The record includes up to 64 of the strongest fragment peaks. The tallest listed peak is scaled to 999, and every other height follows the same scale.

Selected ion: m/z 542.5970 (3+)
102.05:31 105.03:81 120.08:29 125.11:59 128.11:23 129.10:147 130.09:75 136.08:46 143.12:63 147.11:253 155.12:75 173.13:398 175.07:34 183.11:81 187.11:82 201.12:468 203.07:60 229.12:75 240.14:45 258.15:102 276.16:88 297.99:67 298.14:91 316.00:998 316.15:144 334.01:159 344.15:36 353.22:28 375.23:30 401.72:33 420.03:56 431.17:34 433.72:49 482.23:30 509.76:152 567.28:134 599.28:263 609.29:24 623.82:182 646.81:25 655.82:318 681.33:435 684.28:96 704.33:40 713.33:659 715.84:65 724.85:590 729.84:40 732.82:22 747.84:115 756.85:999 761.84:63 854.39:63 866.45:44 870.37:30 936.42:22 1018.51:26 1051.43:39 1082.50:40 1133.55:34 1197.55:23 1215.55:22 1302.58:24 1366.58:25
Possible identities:
1) LSDLDSETRSM[Oxidation]VEK (confidence 0.99)
Chemical formula: C65H112N18O28S | Calculated mass: 1624.7614 Da | From protein: Nuclear migration protein nudC (NUDC, Q9Y266) | Position in protein: 276-289 | Protein's organism: Homo sapiens | Measured neutral mass: 1624.769 Da | Order taken from the database: D5-E7, T8-R9, S10-M11
Fragment annotation:
* 147.11 = y1
* 276.16 = y2
* 375.23 = y3
* 609.29 = y5
* 866.45 = y7
* 433.72 = y7++
* 1197.55 = y10
* 599.28 = y10++
* 655.82 = y11++
* 713.33 = y12++
* 756.85 = y13++
* 201.12 = b2
* 316.15 = b3
* 129.10 = y1-H2O
* 130.09 = y1-NH3
* 258.15 = y2-H2O
* 401.72 = y7-CH4SO++
* 1018.51 = y9-CH4SO
* 1133.55 = y10-CH4SO
* 567.28 = y10-CH4SO++
* 623.82 = y11-CH4SO++
* 646.81 = y11-H2O++
* 681.33 = y12-CH4SO++
* 704.33 = y12-H2O++
* 724.85 = y13-CH4SO++
* 747.84 = y13-H2O++
* 183.11 = b2-H2O
* 298.14 = b3-H2O
* 173.13 = a2
* 175.07 = internal-SD-CO
* 203.07 = internal-SD
* 229.12 = internal-DL
* 344.15 = internal-DLD
* 431.17 = internal-SDLD
* 102.05 = imm(E)

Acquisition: Sample source (organism): Homo sapiens. Conditions of this sample: material: colorectal tissue, microdissected cells (FFPE); clinical group: normal mucosa. The peptides come from proteins digested with trypsin. Note that fragmentation was by HCD.